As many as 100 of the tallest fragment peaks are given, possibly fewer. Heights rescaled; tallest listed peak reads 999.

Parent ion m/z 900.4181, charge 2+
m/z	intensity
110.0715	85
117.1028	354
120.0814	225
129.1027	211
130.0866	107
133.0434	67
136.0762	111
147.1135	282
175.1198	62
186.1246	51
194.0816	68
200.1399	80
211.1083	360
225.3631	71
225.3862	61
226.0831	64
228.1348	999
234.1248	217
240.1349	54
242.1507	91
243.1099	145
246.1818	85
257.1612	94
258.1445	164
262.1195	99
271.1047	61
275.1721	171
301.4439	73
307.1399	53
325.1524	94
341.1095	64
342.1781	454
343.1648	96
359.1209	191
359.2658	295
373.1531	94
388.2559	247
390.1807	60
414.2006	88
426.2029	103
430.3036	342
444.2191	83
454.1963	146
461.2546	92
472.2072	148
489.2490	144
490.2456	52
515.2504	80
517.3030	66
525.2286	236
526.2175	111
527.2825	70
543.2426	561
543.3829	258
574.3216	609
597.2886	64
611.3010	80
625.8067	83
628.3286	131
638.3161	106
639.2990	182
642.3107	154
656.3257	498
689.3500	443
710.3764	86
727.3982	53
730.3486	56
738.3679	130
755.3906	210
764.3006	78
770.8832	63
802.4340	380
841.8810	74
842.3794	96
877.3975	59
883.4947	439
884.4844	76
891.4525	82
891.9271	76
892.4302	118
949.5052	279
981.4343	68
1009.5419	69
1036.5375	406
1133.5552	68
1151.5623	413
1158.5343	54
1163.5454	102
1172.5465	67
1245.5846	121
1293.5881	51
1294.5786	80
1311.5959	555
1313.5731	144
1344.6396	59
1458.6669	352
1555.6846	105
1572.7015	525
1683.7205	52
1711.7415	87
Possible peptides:
* VQNFC[+57.0215]DSFLDGELQK	0.99
Formula: C78H118N20O27S
Calculated monoisotopic mass: 1798.8196 Da
Precursor mass error: +1.1 ppm
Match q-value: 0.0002
Species: Danio rerio
Order not fixed by the main ion series: V1-Q2
Annotation: b2 (228.1348) | y5 (574.3216) | y11 (1311.5959) | y13 (1572.7015) | b3 (342.1781) | y6 (689.3500) | y10 (1151.5623) | y9 (1036.5375) | y7 (802.4340) | b2-NH3 (211.1083) | y12 (1458.6669) | y1 (147.1135) | y8 (949.5052) | y3 (388.2559) | imm. F (120.0814) | internal-NF-CO (234.1248) | y1-H2O (129.1027) | y2 (275.1721) | y2-NH3 (258.1445) | internal-QN (243.1099) | b4 (489.2490) | y1-NH3 (130.0866) | y13-NH3 (1555.6846) | internal-NF (262.1195) | y14-NH3(2+) (842.3794) | y2-H2O (257.1612) | b3-NH3 (325.1524) | a4 (461.2546) | internal-LQ (242.1507) | y11-NH3 (1294.5786) | a2 (200.1399) | b6 (764.3006) | y14-H2O(2+) (841.8810) | y10-H2O (1133.5552) | imm. C(cam) (133.0434) | y4 (517.3030) | internal-QNF (390.1807) | y14-NH3 (1683.7205) | y11-H2O (1293.5881)

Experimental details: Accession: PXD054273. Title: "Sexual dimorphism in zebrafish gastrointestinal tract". Organism: Danio rerio. Sample details: material: gastrointestinal tract. The peptides come from proteins digested with trypsin. Tandem mass spectra were obtained on Q Exactive HF by means of HCD fragmentation.